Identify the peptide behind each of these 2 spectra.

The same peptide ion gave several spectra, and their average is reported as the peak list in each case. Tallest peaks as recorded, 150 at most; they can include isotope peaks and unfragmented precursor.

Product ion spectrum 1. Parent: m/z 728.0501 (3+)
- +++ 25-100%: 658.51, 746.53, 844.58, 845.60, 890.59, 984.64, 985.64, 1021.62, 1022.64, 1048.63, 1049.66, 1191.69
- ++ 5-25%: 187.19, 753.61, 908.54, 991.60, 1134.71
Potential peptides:
1. HIPVIDGTGMLGM[+15.9949]VSIGDVVR (confidence 0.90)
Cleavages seen: 7 of 20
Explained peaks: 187.19 = y3++, 658.51 = y6, 844.58 = y8, 845.60 = y8 13C, 890.59 = b9, 991.60 = y9, 1021.62 = b10, 1022.64 = b10 13C, 1048.63 = y10, 1049.66 = y10 13C, 1134.71 = b11, 1191.69 = b12

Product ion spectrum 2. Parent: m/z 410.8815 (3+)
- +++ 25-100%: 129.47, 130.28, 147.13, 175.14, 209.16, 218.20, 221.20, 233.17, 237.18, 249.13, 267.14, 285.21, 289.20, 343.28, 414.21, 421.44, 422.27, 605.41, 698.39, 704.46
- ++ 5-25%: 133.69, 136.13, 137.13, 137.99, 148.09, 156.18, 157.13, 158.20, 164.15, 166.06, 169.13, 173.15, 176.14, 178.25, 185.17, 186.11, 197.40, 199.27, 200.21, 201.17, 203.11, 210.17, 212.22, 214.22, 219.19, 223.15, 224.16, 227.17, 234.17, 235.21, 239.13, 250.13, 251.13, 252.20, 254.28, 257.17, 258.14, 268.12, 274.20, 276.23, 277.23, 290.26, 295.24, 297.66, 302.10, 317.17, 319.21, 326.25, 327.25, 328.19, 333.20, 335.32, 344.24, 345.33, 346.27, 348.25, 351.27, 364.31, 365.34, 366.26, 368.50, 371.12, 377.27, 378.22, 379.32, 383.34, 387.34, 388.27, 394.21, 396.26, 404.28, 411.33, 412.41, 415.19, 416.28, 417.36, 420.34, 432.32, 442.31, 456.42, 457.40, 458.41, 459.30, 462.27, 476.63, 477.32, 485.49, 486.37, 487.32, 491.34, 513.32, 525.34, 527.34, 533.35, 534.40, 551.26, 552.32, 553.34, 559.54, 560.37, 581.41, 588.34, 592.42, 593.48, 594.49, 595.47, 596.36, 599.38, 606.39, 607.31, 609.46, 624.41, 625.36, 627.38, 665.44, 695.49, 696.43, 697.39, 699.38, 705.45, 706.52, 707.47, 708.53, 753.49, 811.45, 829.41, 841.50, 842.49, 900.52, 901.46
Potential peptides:
1. IFEHVNAMAAK (confidence 0.99)
Cleavages seen: 9 of 10
Explained peaks: 147.13 = y1, 200.21 = y2-H2O, 218.20 = y2, 233.17 = a2, 289.20 = y3, 420.34 = y4, 421.44 = y8++, 491.34 = y5, 527.34 = b4, 559.54 = y10++, 605.41 = y6, 606.39 = y6 13C, 704.46 = y7, 705.45 = y7 13C, 811.45 = b7, 841.50 = y8, 842.49 = y8 13C

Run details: Organism(s): Zea mays. Method used for fragmentation: HCD. Fragments were measured at unit resolution, so match them within 0.5 m/z.